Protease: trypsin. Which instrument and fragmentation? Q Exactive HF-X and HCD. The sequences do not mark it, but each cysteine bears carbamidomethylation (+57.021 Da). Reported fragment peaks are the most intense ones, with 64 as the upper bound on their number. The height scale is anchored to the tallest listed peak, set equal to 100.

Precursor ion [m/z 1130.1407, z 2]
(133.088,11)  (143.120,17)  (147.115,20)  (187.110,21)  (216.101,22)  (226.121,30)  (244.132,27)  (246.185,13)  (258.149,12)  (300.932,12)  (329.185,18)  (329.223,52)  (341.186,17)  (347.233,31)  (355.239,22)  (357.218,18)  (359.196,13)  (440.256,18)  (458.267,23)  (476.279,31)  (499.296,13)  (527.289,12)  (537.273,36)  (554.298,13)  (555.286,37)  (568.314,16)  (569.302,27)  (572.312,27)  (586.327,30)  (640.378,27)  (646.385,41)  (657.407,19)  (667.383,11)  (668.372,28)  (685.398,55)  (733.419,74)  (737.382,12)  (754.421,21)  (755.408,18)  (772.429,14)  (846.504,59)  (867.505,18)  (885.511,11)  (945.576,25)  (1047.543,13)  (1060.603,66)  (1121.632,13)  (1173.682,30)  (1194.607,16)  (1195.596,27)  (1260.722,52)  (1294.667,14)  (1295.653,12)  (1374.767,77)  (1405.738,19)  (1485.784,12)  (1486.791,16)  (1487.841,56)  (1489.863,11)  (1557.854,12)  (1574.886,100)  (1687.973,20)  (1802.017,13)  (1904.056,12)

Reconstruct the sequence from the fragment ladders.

Charge 2+ and m/z 1130.1407 put the neutral mass of the precursor at 2258.267 Da.

y ladder, starting at 19.018 for water plus a proton, read from the C-terminus:
y1 147.115: +128.097 = K
y2 246.185: +99.070 = V
y3 347.233: +101.048 = T
y4 476.279: +129.046 = E
y6 646.385: +170.106 = a gap that fits A + V, or G + L/I (order open)
y7 733.419: +87.034 = S
y8 846.504: +113.085 = L/I
y9 945.576: +99.072 = V
y10 1060.603: +115.027 = D
y11 1173.682: +113.079 = L/I
y12 1260.722: +87.040 = S
y13 1374.767: +114.045 = N
y14 1487.841: +113.074 = L/I
y15 1574.886: +87.045 = S
y16 1687.973: +113.087 = L/I
y17 1802.017: +114.044 = N
From: last y ion; to: whole peptide (MH+); difference: 457.26 = residues left unassigned

b ions in order from the N-terminus, measured from a proton (1.007):
b2 187.110: +186.103 = a gap that fits S + V (order open)
b3 244.132: +57.022 = G
b4 357.218: +113.086 = L/I
b5 458.267: +101.049 = T
b6 572.312: +114.045 = N
b7 685.398: +113.086 = L/I
b8 772.429: +87.031 = S
b9 885.511: +113.082 = L/I

What the steps support is [186.103 Da]GLTNLSLNSLDVLS[170.106 Da]ETVK; they leave the rest open. L is written for L/I.

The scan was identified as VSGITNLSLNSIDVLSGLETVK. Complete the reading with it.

VS weighs 186.100, for the gap of 186.103.
GL weighs 170.106, for the gap of 170.106.
Calculated mass 2258.237 Da; observed 2258.267 Da.

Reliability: 0.99
Assigned peaks:
1574.89  y15
1374.77  y13
733.42  y7
1060.60  y10
846.50  y8
1487.84  y14
685.40  b7
1260.72  y12
329.22  y3-H2O
646.39  y6
555.29  b6-NH3
476.28  y4
347.23  y3
1173.68  y11
226.12  b3-H2O
668.37  b7-NH3
572.31  b6
244.13  b3
945.58  y9
458.27  b5
216.10  int TN
187.11  b2
754.42  b8-H2O
1687.97  y16
147.12  y1
657.41  a7
867.51  b9-H2O
755.41  b8-NH3
440.26  b5-H2O
329.19  int ITN
357.22  b4
772.43  b8
359.20  int SGIT
1121.63  prec-NH3^2
554.30  b6-H2O
246.19  y2
1802.02  y17
1557.85  y15-NH3
258.15  int SGI
667.38  b7-H2O
885.51  b9